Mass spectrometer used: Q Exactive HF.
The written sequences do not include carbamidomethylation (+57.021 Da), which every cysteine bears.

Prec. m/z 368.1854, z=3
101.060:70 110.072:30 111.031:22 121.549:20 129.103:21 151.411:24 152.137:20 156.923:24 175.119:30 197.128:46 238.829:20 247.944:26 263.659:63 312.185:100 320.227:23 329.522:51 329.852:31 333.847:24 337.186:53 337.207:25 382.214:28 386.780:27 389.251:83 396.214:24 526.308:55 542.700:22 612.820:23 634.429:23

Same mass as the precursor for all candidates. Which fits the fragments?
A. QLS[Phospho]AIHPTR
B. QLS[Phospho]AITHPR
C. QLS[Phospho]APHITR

Choice C (QLS[Phospho]APHITR). Per candidate, the matched b and y ions number 2 for A, 2 for B and 5 for C.

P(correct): 0.99
Peak assignments: 312.19 y5^2 | 389.25 y3 | 263.66 y4^2 | 526.31 y4 | 110.07 H immonium | 175.12 y1